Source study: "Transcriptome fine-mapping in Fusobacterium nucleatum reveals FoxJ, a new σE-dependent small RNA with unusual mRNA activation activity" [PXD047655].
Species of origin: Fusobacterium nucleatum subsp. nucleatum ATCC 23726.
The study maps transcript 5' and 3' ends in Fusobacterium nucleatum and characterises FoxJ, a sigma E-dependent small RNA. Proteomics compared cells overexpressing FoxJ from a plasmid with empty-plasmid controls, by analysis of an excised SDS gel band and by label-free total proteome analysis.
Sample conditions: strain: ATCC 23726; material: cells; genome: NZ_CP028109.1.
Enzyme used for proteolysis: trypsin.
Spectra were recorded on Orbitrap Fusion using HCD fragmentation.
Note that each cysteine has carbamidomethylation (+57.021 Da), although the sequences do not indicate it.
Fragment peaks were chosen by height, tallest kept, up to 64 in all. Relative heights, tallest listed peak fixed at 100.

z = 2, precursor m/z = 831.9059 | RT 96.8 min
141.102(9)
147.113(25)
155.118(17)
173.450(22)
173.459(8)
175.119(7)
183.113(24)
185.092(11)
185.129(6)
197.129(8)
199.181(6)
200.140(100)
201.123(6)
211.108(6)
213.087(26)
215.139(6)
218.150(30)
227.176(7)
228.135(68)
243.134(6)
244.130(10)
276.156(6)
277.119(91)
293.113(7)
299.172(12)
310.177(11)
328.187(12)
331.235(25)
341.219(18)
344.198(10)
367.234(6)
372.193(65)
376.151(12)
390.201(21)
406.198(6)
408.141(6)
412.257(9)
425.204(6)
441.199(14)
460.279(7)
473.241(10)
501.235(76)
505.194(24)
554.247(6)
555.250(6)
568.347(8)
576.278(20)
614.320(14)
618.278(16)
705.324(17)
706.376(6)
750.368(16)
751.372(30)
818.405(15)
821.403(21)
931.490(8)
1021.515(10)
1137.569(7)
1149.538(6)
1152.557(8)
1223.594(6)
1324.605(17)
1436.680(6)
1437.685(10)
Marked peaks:
- y1, 147.113
- a2, 200.140
- b2-NH3, 211.108
- b2, 228.135
- y2, 276.156
- y3-H2O, 372.193
- internal PDY, 376.151
- y3, 390.201
- internal YEI, 406.198
- internal DYE, 408.141
- internal PDYE, 505.194
- y4, 576.278
- internal PDYEI, 618.278
- y5, 705.324
- y6, 818.405
- y7, 931.490
- y9, 1223.594
Assignment: NLPDYEIIEWNEK (confidence 99%)
Theoretical neutral mass: 1661.7937 Da; Error: +2.1 ppm; Explained intensity: 38%; Bond coverage: 9 of 12; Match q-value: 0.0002; Species: Fusobacterium nucleatum
Likely also present: LNLALSNIAPVEDYK, 2+, precursor 830.45. Ions: y2 310.177, b3 341.219, b4 412.257, y3 425.204, y4 554.247, y6 750.368, y7 821.403